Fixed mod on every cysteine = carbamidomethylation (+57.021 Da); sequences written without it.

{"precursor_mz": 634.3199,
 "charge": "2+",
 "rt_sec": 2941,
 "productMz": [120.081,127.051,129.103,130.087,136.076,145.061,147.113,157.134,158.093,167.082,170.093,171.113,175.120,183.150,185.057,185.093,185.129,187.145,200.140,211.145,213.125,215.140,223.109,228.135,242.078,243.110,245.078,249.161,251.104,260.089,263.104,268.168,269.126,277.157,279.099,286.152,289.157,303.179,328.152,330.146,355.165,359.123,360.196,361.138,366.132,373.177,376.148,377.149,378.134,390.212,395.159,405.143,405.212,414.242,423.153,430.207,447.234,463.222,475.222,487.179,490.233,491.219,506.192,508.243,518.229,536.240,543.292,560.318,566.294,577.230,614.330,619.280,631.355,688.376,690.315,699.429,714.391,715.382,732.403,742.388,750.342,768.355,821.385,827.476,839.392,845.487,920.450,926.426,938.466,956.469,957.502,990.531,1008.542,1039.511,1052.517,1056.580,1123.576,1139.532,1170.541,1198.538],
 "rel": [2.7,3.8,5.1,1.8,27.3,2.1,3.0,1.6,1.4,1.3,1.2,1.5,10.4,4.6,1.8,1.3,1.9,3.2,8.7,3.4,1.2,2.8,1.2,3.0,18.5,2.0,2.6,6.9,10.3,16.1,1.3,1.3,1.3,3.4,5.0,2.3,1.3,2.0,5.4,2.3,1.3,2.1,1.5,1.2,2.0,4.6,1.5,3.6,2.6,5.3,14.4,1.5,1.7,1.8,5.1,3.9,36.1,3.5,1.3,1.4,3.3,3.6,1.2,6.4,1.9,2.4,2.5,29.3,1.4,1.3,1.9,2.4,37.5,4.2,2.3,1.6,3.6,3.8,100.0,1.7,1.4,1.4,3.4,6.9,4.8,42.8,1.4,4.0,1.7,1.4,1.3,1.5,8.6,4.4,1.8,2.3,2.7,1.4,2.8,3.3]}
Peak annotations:
127.051  b(2)-H2O
136.076  imm Y
145.061  b(2)
157.134  AL-CO internal
158.093  y(1)-NH3
171.113  LG internal
175.120  y(1)
185.129  AL internal
187.145  LT-CO internal
215.140  LT internal
242.078  b(3)-H2O
249.161  YL-CO internal
251.104  DY-CO internal
260.089  b(3)
277.157  YL internal
279.099  DY internal
286.152  y(2)-NH3
303.179  y(2)
366.132  SDY internal
390.212  y(3)
395.159  a(4)
405.143  b(4)-H2O
414.242  y(8)-H2O²⁺
423.153  b(4)
430.207  y(4)-NH3
447.234  y(4)
508.243  a(5)
518.229  b(5)-H2O
536.240  b(5)
543.292  y(5)-NH3
560.318  y(5)
614.330  y(6)-NH3
619.280  b(6)-H2O
631.355  y(6)
690.315  b(7)-H2O
714.391  y(7)-H2O
715.382  y(7)-NH3
732.403  y(7)
827.476  y(8)-H2O
845.487  y(8)
1008.542  y(9)
1123.576  y(10)
Interpretation: GSDYLTALGSQR
Estimated probability: 0.99
Modifications: none
Theoretical neutral mass: 1266.6204 Da
Precursor mass error: +3.8 ppm
Bond coverage: 10 of 11
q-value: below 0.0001
Organism: Zalophus californianus
Order not shown by the fragments: G1-S2

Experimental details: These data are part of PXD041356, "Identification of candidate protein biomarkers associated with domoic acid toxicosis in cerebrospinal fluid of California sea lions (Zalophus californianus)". The sample derives from Zalophus californianus. Recorded for this sample: material: cerebrospinal fluid; setting: stranded animals in rehabilitation, collected post-mortem. The enzyme used for digestion was trypsin. Analysis was carried out on Orbitrap Fusion Lumos.